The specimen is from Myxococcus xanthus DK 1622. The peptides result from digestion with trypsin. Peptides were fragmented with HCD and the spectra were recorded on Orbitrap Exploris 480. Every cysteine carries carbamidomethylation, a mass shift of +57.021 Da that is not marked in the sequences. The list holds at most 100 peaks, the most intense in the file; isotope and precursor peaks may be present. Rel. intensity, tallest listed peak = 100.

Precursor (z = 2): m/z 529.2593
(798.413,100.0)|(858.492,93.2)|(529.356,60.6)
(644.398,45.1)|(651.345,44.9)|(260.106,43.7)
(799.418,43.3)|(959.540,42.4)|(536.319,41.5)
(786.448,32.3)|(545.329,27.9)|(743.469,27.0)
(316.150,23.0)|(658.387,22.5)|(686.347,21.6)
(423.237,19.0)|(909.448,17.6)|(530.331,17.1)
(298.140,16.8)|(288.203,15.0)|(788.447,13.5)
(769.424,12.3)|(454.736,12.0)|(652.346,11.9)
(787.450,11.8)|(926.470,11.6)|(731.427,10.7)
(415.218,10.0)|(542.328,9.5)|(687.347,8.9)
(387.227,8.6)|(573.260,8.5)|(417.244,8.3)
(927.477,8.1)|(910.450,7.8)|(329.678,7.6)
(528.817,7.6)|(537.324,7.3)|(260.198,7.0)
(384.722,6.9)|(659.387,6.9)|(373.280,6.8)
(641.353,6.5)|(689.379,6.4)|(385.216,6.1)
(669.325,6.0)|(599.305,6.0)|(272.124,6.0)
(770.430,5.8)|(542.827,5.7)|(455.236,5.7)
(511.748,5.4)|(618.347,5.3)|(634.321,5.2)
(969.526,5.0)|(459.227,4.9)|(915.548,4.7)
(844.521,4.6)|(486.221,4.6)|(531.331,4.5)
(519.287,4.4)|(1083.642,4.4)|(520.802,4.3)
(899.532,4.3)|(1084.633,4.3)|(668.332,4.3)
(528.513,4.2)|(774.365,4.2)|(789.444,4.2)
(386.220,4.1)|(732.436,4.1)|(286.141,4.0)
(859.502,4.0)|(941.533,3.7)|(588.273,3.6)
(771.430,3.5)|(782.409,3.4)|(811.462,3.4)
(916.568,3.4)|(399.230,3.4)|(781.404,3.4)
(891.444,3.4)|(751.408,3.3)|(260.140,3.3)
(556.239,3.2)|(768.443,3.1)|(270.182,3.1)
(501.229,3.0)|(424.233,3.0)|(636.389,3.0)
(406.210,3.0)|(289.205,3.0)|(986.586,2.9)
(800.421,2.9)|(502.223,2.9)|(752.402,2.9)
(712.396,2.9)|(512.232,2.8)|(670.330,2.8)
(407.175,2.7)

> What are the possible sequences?
MQFN[Deamidated]ITFR, probability 99%

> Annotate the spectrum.
260.106  b2
406.210  y3-NH3
407.175  b3
423.237  y3
454.736  y7-H2O^2
455.236  y7-H2O^2 M+1
519.287  y4-NH3
536.319  y4
537.324  y4 M+1
634.321  y5-NH3
651.345  y5
652.346  y5 M+1
798.413  y6
799.418  y6 M+1
800.421  y6 M+2
909.448  y7-NH3
910.450  y7-NH3 M+1
926.470  y7
927.477  y7 M+1